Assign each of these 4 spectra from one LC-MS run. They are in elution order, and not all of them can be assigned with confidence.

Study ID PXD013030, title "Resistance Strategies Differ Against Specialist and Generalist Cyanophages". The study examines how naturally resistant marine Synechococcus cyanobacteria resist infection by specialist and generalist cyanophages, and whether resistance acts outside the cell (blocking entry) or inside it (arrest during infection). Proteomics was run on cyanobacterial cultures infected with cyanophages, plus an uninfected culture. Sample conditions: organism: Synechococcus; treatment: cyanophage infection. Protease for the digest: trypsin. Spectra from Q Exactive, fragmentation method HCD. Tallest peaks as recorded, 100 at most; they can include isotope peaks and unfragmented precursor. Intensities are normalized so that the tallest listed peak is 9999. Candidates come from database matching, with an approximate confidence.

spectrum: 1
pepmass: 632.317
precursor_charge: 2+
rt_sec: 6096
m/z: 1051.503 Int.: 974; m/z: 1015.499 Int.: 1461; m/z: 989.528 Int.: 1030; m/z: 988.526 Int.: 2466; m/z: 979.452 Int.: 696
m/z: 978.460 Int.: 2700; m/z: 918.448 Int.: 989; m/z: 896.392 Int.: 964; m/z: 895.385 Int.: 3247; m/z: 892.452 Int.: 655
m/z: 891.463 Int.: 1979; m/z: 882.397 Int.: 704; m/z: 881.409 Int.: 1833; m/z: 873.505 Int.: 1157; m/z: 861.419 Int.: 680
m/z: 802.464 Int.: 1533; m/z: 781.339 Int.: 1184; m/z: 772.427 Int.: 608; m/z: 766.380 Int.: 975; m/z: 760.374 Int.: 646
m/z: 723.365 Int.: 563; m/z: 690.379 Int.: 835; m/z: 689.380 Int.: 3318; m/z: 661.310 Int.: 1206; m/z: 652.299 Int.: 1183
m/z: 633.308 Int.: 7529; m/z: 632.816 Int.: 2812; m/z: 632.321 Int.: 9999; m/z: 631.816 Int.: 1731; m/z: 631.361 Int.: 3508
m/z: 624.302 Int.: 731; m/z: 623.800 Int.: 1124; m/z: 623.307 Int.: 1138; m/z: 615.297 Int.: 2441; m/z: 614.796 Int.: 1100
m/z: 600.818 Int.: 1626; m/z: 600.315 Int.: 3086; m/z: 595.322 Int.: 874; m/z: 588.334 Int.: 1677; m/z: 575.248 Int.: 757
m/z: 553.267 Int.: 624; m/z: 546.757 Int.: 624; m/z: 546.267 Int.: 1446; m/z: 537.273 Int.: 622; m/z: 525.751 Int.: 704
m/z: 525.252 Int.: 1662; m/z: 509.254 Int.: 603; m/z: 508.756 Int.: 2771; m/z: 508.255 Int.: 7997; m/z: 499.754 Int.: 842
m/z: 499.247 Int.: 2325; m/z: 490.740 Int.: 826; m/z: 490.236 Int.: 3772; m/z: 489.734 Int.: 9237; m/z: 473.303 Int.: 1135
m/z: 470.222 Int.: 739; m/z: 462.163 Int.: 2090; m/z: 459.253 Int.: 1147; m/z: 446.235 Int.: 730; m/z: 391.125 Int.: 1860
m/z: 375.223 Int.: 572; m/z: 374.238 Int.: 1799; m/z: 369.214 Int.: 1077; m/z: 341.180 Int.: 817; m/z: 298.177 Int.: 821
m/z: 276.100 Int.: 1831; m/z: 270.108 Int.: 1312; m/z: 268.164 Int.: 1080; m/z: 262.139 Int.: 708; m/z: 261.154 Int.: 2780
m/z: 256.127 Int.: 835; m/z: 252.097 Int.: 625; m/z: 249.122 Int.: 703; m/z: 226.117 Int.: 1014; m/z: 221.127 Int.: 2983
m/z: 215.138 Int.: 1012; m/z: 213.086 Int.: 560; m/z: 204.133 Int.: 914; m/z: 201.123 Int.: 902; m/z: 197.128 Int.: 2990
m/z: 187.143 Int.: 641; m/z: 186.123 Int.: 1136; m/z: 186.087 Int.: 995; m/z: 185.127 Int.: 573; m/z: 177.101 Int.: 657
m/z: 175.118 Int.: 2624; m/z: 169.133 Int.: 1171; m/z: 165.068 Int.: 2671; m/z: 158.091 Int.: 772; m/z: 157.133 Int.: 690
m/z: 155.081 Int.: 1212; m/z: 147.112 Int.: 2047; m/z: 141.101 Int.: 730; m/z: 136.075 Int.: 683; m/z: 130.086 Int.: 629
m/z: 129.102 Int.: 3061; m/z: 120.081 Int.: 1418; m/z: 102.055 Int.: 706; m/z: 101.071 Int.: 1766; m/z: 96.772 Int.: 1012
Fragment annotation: 147.112 (y1 +K); 261.154 (y2 +N); 374.238 (y3 +I); 473.303 (y4 +V); 588.334 (y5 +N[Deamidated]); 689.380 (y6 +T); 802.464 (y7 +I); 873.505 (y8 +A); 988.526 (y9 +D); 276.100 (b2 +M[Oxidation]Q); 391.125 (b3 +D); 462.163 (b4 +A); 575.248 (b5 +I); 129.102 (y1-H2O); 130.086 (y1-NH3); 600.315 (p-CH4SO++); 623.307 (p-H2O++); 623.800 (p-NH3++); 101.071 (imm. Q); 600.818 (p-CH4SO++ M+1); 624.302 (p-NH3++ M+1); 690.379 (y6 M+1); 989.528 (y9 M+1)
Candidates, best first:
1. M[Oxidation]QDAITN[Deamidated]VINK (prob. 90%)
2. M[Oxidation]QDAITNVIN[Deamidated]K (prob. 5%)
Measured neutral mass: 1262.619 Da
Order taken from the database: M1-Q2

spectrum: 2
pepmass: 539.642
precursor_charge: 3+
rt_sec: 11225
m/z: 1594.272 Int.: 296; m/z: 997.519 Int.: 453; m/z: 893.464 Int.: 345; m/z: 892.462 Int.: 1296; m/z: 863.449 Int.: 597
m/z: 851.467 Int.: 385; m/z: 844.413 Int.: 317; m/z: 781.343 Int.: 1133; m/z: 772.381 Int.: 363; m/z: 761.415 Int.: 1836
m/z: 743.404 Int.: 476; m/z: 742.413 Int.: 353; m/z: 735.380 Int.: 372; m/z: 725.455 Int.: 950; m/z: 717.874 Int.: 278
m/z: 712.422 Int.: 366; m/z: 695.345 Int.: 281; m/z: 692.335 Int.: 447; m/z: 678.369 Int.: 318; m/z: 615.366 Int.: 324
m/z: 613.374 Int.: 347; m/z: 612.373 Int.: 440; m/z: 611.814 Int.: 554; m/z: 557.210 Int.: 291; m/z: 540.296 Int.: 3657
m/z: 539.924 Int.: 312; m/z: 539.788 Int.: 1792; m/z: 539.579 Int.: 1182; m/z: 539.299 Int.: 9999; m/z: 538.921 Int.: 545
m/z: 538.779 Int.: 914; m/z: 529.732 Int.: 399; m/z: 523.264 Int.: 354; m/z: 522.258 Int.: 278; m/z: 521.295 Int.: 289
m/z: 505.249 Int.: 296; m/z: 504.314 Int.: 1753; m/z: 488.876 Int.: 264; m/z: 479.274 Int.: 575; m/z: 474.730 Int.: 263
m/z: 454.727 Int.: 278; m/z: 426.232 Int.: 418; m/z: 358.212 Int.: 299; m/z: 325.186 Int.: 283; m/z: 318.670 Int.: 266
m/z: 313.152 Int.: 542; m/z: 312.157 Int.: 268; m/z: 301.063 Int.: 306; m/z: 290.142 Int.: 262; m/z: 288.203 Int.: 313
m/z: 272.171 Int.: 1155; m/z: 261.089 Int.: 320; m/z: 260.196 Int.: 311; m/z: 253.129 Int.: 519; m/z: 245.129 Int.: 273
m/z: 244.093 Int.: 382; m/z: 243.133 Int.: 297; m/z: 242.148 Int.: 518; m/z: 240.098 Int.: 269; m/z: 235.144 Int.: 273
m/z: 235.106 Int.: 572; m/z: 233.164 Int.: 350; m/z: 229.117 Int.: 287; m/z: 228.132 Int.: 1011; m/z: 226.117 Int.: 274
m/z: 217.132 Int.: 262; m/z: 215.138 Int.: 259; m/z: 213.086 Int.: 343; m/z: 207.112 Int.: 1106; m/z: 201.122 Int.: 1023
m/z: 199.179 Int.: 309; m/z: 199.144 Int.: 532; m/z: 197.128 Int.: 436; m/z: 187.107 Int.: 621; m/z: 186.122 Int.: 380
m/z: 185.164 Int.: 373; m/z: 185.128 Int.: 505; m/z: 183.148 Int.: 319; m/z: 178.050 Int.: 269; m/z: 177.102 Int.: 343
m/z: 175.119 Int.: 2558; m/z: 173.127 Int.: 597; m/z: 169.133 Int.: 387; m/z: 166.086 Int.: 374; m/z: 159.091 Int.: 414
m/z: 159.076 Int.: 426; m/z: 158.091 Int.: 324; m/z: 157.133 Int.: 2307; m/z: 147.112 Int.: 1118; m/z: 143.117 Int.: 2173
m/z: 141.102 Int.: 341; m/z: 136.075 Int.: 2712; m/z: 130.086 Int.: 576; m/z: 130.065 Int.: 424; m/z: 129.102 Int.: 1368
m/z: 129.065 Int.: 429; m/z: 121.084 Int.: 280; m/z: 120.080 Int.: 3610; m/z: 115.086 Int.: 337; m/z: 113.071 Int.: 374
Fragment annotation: 147.112 (y1 +K); 260.196 (y2 +I); 504.314 (y4 +PF); 761.415 (y6 +EQ); 892.462 (y7 +M); 612.373 (b5); 725.455 (b6 +L); 129.102 (y1-H2O); 130.086 (y1-NH3); 743.404 (y6-H2O); 141.102 (b2-H2O++); 143.117 (a1); 358.212 (PFI internal); 120.080 (imm. F); 121.084 (imm. F M+1); 613.374 (b5 M+1); 893.464 (y7 M+1)
Candidates, best first:
1. [Carbamidomethyl]-LKELALMEQPFIK (prob. 45%)
2. LK[Carbamidomethyl]ELALMEQPFIK (prob. 20%)
3. LKE[Carbamidomethyl]LALMEQPFIK (prob. 10%)
Measured neutral mass: 1615.904 Da

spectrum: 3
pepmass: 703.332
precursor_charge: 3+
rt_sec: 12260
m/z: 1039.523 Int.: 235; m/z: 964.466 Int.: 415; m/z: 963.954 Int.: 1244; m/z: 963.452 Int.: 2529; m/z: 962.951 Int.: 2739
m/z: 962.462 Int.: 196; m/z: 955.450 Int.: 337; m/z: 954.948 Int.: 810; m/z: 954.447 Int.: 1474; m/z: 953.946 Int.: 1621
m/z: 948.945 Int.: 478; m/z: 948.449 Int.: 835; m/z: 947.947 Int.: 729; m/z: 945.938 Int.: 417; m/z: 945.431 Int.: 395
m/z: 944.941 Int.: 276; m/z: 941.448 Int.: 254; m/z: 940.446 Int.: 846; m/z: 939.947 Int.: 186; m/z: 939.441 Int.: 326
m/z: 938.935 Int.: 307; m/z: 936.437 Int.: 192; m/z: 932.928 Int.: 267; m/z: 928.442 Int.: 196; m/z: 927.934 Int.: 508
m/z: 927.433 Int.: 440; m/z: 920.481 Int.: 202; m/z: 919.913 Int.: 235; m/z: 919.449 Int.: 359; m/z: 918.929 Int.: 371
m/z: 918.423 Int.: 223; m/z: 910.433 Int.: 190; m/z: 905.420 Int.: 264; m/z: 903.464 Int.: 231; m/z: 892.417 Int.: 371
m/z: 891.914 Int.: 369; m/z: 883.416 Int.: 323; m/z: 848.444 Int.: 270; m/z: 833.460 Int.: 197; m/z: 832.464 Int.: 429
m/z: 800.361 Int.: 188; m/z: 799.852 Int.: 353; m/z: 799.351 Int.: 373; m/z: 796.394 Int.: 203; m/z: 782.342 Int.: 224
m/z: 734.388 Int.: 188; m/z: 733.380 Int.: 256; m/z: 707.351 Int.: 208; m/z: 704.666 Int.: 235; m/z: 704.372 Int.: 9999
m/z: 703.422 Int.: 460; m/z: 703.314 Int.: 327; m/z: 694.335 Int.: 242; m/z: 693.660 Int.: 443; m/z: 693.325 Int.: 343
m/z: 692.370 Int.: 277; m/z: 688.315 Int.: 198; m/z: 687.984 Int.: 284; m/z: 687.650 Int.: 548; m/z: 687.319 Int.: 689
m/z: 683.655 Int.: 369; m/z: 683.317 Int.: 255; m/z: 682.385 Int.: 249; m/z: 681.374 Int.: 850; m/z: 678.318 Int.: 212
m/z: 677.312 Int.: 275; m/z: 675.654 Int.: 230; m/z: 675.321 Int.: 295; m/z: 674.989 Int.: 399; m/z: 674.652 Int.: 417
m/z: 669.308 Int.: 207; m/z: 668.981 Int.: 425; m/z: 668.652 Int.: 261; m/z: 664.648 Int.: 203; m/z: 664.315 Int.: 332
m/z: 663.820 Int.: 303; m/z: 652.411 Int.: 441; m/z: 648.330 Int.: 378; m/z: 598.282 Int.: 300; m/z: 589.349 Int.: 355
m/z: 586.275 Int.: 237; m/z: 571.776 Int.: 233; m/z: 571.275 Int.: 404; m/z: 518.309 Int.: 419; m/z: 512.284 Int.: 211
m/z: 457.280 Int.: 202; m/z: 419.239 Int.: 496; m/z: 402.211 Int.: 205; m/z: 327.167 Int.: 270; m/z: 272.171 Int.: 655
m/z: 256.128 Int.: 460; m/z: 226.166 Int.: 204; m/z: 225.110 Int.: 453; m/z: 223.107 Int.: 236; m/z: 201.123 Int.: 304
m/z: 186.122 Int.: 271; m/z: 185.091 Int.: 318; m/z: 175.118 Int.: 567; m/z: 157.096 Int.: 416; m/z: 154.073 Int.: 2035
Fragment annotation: no assignments
Candidates, best first: not identified
Measured neutral mass: 2106.974 Da

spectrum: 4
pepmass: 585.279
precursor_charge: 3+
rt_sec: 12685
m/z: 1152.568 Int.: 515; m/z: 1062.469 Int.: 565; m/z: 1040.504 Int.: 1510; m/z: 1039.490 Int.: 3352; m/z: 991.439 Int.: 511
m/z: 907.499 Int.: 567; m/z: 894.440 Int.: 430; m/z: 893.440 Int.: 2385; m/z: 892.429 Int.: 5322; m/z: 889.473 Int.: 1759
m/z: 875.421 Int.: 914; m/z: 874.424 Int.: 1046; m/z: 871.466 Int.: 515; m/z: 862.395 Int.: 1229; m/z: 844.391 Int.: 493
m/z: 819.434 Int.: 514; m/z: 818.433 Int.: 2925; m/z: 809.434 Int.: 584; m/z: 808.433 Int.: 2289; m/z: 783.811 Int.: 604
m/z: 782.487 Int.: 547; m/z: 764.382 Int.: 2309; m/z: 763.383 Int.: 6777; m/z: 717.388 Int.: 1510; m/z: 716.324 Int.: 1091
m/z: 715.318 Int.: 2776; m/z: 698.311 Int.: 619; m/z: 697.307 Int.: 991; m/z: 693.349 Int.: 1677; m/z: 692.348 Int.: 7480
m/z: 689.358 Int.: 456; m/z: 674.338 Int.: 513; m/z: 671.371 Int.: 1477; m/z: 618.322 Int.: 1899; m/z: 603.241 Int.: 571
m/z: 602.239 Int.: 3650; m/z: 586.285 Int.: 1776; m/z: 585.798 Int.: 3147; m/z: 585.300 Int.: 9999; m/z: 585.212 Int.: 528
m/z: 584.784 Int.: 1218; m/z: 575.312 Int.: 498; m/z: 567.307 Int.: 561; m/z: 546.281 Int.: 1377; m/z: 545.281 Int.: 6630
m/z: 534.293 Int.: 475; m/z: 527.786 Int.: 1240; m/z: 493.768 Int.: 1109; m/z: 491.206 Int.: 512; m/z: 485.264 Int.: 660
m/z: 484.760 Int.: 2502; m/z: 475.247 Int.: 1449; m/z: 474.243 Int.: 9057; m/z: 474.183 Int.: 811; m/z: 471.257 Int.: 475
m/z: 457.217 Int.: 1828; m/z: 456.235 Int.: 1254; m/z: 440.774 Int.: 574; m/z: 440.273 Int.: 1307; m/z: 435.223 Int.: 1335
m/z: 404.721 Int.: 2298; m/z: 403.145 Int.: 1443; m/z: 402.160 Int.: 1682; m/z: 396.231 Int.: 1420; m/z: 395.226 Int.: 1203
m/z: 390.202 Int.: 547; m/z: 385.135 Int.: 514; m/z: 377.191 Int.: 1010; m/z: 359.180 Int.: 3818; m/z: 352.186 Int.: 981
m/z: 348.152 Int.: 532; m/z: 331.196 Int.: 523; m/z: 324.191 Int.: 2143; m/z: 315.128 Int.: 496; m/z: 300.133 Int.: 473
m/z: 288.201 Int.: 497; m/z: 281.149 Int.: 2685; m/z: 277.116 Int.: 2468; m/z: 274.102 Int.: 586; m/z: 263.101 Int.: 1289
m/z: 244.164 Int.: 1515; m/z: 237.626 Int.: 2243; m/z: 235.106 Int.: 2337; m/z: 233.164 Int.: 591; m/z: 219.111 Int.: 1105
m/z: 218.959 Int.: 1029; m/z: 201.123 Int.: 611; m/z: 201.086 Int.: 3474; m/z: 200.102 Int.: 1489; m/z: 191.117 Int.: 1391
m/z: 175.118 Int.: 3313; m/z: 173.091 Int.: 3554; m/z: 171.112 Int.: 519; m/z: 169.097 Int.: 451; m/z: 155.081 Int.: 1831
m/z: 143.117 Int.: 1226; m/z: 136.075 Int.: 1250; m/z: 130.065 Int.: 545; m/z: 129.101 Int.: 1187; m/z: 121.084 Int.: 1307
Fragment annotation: 175.118 (y1 +R); 377.191 (y2 +W[Oxidation]); 474.243 (y3 +P); 237.626 (y3++); 545.281 (y4 +A); 692.348 (y5 +F); 763.383 (y6 +A); 892.429 (y7 +E); 1039.490 (y8 +F); 1152.568 (y9 +I); 201.086 (b2 +AE); 403.145 (b4 +SD); 474.183 (b5 +A); 602.239 (b6 +Q); 715.318 (b7 +I); 862.395 (b8 +F); 991.439 (b9 +E); 1062.469 (b10 +A); 359.180 (y2-H2O); 456.235 (y3-H2O); 457.217 (y3-NH3); 874.424 (y7-H2O); 385.135 (b4-H2O); 697.307 (b7-H2O); 173.091 (a2); 169.097 (AP internal); 191.117 (AF-CO internal); 200.102 (AQ internal); 219.111 (AF internal); 274.102 (SDA internal); 277.116 (FE internal); 300.133 (PW[Oxidation] internal); 315.128 (DAQ internal); 348.152 (FEA internal); 390.202 (IFE internal); 402.160 (SDAQ internal); 475.247 (y3 M+1); 546.281 (y4 M+1); 603.241 (b6 M+1); 693.349 (y5 M+1); 698.311 (b7-H2O M+1); 716.324 (b7 M+1); 764.382 (y6 M+1); 875.421 (y7-H2O M+1); 893.440 (y7 M+1); 894.440 (y7 M+2)
Candidates, best first:
1. AESDAQIFEAFAPW[Oxidation]R (prob. 75%)
Measured neutral mass: 1752.815 Da